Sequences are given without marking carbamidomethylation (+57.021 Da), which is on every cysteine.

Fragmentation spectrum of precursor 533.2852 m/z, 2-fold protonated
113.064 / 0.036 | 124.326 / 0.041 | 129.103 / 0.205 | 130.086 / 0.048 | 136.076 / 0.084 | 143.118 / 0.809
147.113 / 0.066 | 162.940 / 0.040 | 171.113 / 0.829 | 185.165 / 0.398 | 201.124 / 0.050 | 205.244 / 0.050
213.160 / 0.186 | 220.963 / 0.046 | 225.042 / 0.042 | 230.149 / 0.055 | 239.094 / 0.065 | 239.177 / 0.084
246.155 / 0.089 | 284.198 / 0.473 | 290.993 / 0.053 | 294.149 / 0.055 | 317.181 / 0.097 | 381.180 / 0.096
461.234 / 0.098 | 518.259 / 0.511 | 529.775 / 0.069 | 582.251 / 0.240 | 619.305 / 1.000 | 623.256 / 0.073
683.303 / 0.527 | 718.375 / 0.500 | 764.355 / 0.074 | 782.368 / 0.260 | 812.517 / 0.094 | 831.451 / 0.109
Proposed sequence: AVIVTGGSSM[+15.9949]K - secure, 99%
Calculated monoisotopic mass: 1064.5536 Da | Precursor error: +2.1 ppm | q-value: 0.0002 | Order taken from the database: A1-V2, G6-S8
Ion assignments:
147.113,y1+
294.149,y2+
381.180,y3+
582.251,y6+
683.303,y7+
782.368,y8+
171.113,b2+
284.198,b3+
129.103,y1-H2O+
130.086,y1-NH3+
230.149,y2-CH4SO+
317.181,y3-CH4SO+
461.234,y5-CH4SO+
518.259,y6-CH4SO+
619.305,y7-CH4SO+
718.375,y8-CH4SO+
764.355,y8-H2O+
143.118,a2+
185.165,int(VI-CO)
201.124,int(VT)
213.160,int(VI)

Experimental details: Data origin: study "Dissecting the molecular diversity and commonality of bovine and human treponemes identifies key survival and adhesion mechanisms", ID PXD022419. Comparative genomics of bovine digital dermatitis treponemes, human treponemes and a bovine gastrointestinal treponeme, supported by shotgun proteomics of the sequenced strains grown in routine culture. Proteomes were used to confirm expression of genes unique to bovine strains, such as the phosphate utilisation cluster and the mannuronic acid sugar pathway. Sample details: organism: Treponema pedis; material: cell pellet. The digesting enzyme was trypsin. Instrument used: Q Exactive.